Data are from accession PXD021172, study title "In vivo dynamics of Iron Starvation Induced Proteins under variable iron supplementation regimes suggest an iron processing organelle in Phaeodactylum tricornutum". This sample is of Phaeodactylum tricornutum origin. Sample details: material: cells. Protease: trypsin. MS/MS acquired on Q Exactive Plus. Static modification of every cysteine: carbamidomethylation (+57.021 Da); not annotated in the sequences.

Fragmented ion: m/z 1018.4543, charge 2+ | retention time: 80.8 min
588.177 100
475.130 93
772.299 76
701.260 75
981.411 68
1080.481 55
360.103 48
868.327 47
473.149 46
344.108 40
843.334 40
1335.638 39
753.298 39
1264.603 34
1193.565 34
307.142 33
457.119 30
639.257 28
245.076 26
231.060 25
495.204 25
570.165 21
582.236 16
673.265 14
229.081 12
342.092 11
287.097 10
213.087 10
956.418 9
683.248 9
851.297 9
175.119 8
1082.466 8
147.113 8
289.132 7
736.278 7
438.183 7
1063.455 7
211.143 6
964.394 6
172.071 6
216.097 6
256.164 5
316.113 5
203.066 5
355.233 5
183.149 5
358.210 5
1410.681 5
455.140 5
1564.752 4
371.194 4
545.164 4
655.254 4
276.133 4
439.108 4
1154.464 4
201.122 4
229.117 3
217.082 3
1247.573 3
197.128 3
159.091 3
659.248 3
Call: [Acetyl]-ADDEDIAALVIDNGSGMCK
Match confidence: firm, 99%
PTMs: acetylation on the N-terminus | Chemical formula: C82H134N22O34S2 | Precursor error: +3.3 ppm | Cleavages seen: 17 of 18 | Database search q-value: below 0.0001 | Protein: Actin (PTTT1_LOCUS22685, A0A8J9X3W5) | Protein positions: 2-20 | Precursor neutral mass: 2034.894 Da
Assigned peaks:
147.11  y1
172.07  NG internal
201.12  DI-CO internal
203.07  DD-CO internal
217.08  DE-CO internal
229.08  b2
229.12  DI internal
231.06  DD internal
245.08  DE internal
256.16  IAA internal
287.10  DNG internal
289.13  y2-H2O
307.14  y2
316.11  a3
342.09  DDE-H2O internal
344.11  b3
355.23  AALV internal
360.10  DDE internal
371.19  DIAA internal
438.18  y3
455.14  b4-H2O
473.15  b4
475.13  DDED internal
495.20  y4
570.17  b5-H2O
582.24  y5
588.18  b5
639.26  y6
673.27  a6
683.25  b6-H2O
701.26  b6
736.28  y7-NH3
753.30  y7
772.30  b7
843.33  b8
851.30  y8-NH3
868.33  y8
956.42  b9
981.41  y9
1063.46  y10-NH3
1080.48  y10
1193.57  y11
1247.57  y12-NH3
1264.60  y12
1335.64  y13